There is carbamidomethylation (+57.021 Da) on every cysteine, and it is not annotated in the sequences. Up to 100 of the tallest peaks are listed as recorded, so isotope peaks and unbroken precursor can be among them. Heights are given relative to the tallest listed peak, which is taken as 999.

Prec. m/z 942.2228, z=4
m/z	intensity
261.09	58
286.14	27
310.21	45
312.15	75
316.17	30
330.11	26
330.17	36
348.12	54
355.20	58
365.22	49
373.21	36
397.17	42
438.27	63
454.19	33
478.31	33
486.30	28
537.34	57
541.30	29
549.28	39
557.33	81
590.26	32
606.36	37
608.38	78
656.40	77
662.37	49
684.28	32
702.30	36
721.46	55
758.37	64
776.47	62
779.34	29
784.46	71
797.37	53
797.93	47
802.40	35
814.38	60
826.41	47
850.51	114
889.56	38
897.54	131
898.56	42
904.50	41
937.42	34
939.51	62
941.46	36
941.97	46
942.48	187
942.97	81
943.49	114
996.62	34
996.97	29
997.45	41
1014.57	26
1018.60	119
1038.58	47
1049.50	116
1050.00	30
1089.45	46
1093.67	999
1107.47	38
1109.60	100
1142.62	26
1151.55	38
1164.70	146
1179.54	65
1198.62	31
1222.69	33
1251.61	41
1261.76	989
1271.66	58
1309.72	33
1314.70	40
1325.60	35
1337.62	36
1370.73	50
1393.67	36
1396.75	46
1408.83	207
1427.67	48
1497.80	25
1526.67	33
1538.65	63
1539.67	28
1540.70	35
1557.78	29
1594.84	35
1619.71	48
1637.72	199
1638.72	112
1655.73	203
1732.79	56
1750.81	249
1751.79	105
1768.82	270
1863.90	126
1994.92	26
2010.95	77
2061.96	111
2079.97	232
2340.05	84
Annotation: 373.21 y3+ +EPK, 486.30 y4+ +I, 557.33 y5+ +A, 656.40 y6+ +V, 784.46 y7+ +Q, 897.54 y8+ +I, 996.62 y9+ +V, 1093.67 y10+ +P, 1164.70 y11+ +A, 1261.76 y12+ +P, 1408.83 y13+ +F, 1107.47 b10+, 1655.73 b15+, 1768.82 b16+ +I, 2010.95 b18+ +LE, 1049.50 b19++ +S, 1179.54 b21++ +ME, 355.20 y3-H2O+, 702.30 b7-NH3+, 1089.45 b10-H2O+, 1538.65 b14-H2O+, 1637.72 b15-H2O+, 1750.81 b16-H2O+, 1863.90 b17-H2O+, 996.97 b18-H2O++, 2079.97 b19-H2O+, 2340.05 b21-H2O+, 261.09 internal ME, 310.21 internal PVI, 312.15 internal LES-H2O, 316.17 internal FPA, 330.11 internal ESM-H2O, 330.17 internal LES, 348.12 internal ESM, 365.22 internal PAPV, 438.27 internal PVIQ, 478.31 internal PAPVI, 537.34 internal PVIQV, 549.28 internal PSHQV, 606.36 internal PAPVIQ, 608.38 internal PVIQVA, 662.37 internal PSHQVI, 1050.00 b19++ isotope, 1539.67 b14-H2O+ isotope, 1638.72 b15-H2O+ isotope
Candidates, best first:
* QTTTGETLCDPSHQVILESMEFPAPVIQVAIEPK, 0.99
Chemical formula: C165H265N41O55S2
Error: -0.5 ppm
Intensity explained: 66%
Backbone bonds with an ion: 16 of 33
Organism: Streptomyces rimosus
Residues whose order the peaks leave open: Q1-D10, P11-V15, L17-E18, M20-E21, E32-K34

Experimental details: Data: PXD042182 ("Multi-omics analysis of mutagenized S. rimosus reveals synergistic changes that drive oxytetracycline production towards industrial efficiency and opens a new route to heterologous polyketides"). Organism(s): Streptomyces rimosus subsp. rimosus. Recorded for this sample: material: cells. Digestion protease: trypsin. Instrument: Q Exactive HF. Processing: isotope clusters collapsed and converted to charge 1; other peaks left as measured.